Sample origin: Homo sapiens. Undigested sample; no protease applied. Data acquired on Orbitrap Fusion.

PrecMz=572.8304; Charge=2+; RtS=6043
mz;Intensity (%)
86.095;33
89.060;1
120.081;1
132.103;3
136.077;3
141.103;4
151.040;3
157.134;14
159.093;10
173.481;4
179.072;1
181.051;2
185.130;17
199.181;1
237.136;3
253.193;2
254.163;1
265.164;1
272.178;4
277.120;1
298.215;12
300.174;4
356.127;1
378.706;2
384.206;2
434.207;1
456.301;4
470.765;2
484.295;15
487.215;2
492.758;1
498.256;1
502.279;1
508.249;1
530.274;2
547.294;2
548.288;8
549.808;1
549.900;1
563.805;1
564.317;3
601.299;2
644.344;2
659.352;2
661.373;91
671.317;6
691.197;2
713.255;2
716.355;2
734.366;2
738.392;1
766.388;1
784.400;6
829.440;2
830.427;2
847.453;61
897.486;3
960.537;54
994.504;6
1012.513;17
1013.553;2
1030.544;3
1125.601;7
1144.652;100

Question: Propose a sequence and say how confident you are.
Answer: ALLWPRFEL - very strong, 99%

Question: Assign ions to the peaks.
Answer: y1 at 132.103, y4 at 564.317, y5 at 661.373, y6 at 847.453, y7 at 960.537, b2 at 185.130, b3 at 298.215, b4 at 484.295, y4-NH3 at 547.294, y5-NH3 at 644.344, y6-H2O at 829.440, y6-NH3 at 830.427, a2 at 157.134, a4 at 456.301, int PR at 254.163, int LW-CO at 272.178, int FE at 277.120, int LW at 300.174, int PRFE at 530.274, imm(F) at 120.081, imm(W) at 159.093

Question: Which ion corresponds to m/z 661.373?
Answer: That's y5 at m/z 661.373, in other words the last 5 residues (PRFEL), charge 1+.

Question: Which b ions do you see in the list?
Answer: b2, b3 and b4.

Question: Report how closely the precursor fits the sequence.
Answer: The error is +1.9 ppm relative to the theoretical m/z of 572.8293.

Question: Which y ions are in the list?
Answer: y1, y4, y5, y6 and y7.